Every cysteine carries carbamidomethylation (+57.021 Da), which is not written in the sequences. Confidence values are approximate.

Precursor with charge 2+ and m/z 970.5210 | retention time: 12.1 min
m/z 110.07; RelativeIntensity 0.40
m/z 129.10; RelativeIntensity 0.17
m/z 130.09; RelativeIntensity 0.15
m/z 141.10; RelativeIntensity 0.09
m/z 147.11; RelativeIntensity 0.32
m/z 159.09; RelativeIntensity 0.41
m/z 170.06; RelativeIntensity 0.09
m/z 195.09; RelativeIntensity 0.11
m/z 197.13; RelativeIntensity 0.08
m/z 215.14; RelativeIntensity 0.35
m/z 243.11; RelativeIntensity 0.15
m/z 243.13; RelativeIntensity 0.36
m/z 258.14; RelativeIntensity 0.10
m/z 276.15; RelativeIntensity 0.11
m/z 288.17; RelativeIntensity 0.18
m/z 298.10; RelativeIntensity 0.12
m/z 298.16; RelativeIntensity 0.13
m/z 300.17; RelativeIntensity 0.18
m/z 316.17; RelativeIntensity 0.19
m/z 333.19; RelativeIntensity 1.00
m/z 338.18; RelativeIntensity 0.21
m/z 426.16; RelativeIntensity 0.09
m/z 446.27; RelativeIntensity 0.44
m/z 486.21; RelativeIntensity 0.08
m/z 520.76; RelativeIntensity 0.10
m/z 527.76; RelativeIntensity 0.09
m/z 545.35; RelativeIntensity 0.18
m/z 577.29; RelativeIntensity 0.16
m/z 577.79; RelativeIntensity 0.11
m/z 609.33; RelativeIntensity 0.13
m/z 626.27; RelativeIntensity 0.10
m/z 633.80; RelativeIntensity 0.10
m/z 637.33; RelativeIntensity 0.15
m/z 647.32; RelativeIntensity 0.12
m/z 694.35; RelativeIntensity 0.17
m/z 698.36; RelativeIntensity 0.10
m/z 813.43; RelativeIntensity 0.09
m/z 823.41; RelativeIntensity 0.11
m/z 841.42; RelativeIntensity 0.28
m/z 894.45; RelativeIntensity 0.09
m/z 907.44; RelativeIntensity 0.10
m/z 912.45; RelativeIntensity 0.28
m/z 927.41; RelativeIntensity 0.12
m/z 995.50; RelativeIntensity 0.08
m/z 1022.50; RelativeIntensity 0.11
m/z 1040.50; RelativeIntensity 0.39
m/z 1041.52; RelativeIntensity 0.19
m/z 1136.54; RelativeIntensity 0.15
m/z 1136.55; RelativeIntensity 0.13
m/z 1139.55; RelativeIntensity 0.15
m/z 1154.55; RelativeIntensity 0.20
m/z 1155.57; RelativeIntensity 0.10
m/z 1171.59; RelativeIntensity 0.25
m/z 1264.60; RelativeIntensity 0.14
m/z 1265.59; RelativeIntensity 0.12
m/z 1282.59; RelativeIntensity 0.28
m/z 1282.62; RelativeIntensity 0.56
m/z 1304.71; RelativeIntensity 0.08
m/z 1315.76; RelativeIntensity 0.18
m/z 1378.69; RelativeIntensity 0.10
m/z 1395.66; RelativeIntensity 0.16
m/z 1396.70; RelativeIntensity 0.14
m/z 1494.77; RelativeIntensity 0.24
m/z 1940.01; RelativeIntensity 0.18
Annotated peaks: 147.11 y1; 333.19 y2; 446.27 y3; 545.35 y4; 243.13 b2; 637.33 b6; 694.35 b7; 841.42 b8; 912.45 b9; 1040.50 b10; 520.76 b10(2+); 1154.55 b11; 577.79 b11(2+); 1282.62 b12; 698.36 b13(2+); 1494.77 b14; 129.10 y1-H2O; 130.09 y1-NH3; 316.17 y2-NH3; 823.41 b8-H2O; 894.45 b9-H2O; 1022.50 b10-H2O; 1136.55 b11-H2O; 1264.60 b12-H2O; 1265.59 b12-NH3; 1378.69 b13-NH3; 215.14 a2; 609.33 a6; 195.09 int GH; 243.11 int QN; 258.14 int ISG; 300.17 int IW; 110.07 immonium H; 159.09 immonium W
Rank 1: ELISGHGFAQNQLVIWK
Match confidence: high
Backbone bonds with an ion: 12 of 16
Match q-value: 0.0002
Observed mass: 1939.027 Da
Stretches of unproven order: E1-L2, I3-H6

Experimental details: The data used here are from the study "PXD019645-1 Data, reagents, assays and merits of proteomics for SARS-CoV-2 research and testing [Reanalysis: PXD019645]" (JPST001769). Digestion was done with trypsin. Data were collected on Orbitrap Fusion Lumos.